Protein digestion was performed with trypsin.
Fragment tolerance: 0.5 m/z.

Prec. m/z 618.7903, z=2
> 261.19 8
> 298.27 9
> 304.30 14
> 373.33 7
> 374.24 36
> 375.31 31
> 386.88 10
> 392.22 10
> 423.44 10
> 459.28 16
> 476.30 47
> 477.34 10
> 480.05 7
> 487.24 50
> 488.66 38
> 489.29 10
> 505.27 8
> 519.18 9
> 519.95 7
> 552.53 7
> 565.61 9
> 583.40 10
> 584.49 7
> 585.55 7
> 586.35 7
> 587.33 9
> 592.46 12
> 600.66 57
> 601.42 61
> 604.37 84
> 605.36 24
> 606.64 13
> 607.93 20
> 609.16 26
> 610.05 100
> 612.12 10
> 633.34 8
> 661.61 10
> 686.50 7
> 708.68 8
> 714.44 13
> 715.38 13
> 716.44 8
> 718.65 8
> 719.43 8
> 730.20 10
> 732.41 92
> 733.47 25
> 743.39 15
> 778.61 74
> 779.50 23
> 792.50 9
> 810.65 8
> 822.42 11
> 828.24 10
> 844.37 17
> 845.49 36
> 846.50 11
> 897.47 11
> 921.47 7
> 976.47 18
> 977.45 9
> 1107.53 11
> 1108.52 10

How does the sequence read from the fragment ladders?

The neutral mass of the precursor (m/z 618.7903, 2+) is 1235.566 Da.

y series, read from the C-terminus, starting from water plus a proton (19.018):
y2 304.30: +285.28 = maybe E + R, or V + W; order not shown
y4 476.30: +172.00 = maybe A + T, or D + G; order not shown
y5 604.37: +128.07 = K/Q
y6 732.41: +128.04 = K/Q
y7 845.49: +113.08 = L/I
y8 976.47: +130.98 = M
y9 1107.53: +131.06 = M
Last y ion to MH+: 129.04 = E

For the b series, read from the N-terminus and start from a proton (1.007):
b2 261.19: +260.18 = maybe E + M, or F + L/I, or L/I + M(+15.99), or P + Y; order not shown
b3 392.22: +131.03 = M
b4 505.27: +113.05 = L/I
b5 633.34: +128.07 = K/Q

Combined: EMML(K/Q)(K/Q)<172.00><285.28>. These steps give only the mass of each gap. Each L may be isoleucine.

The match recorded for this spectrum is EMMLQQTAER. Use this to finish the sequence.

TA accounts for the 172.00 gap (calc. 172.085).
ER accounts for the 285.28 gap (calc. 285.144).
The peptide's calculated mass is 1235.564 Da.

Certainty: very high, 99%
Annotation:
| m/z | ion |
|---|---|
| 261.19 | b2 |
| 304.30 | y2 |
| 374.24 | b3-H2O |
| 392.22 | b3 |
| 423.44 | y7²⁺ |
| 459.28 | y4-NH3 |
| 476.30 | y4 |
| 477.34 | y4 13C |
| 487.24 | b4-H2O |
| 488.66 | y8²⁺ |
| 505.27 | b4 |
| 587.33 | y5-NH3 |
| 604.37 | y5 |
| 605.36 | y5 13C |
| 610.05 | precursor-H2O²⁺ |
| 633.34 | b5 |
| 714.44 | y6-H2O |
| 715.38 | y6-NH3 |
| 716.44 | y6-NH3 13C |
| 732.41 | y6 |
| 733.47 | y6 13C |
| 743.39 | b6-H2O |
| 844.37 | b7-H2O |
| 845.49 | y7 |
| 846.50 | y7 13C |
| 976.47 | y8 |
| 977.45 | y8 13C |
| 1107.53 | y9 |
| 1108.52 | y9 13C |